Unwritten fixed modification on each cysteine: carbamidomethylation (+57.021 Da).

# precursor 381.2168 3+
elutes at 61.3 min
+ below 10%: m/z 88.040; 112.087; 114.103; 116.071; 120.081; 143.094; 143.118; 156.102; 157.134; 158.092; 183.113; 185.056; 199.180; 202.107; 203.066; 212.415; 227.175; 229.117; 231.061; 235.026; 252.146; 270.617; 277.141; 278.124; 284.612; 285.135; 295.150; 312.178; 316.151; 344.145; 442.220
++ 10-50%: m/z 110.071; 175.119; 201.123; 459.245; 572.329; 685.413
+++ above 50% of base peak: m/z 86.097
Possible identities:
  LDDIILFHR: firm
PTMs: none
Theoretical neutral mass: 1140.6291 Da
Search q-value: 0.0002
What each peak is:
175.119 y1+
312.178 y2+
459.245 y3+
572.329 y4+
685.413 y5+
229.117 b2+
344.145 b3+
158.092 y1-NH3+
295.150 y2-NH3+
442.220 y3-NH3+
201.123 a2+
316.151 a3+
199.180 internal II-CO
203.066 internal DD-CO
227.175 internal II
231.061 internal DD
285.135 internal FH
86.097 Imm-L/I
88.040 Imm-D
110.071 Imm-H
112.087 Imm-R-NH3
120.081 Imm-F

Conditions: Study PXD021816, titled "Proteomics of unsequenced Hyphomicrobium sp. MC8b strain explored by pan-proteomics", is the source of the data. Organism(s): Hyphomicrobium sp. MC8b. Sample conditions: strain: MC8b; material: cells; medium: mineral minimal medium; time: exponential phase; genome: PRJEB40967. enzyme=trypsin. What were the spectra measured on? Q Exactive HF.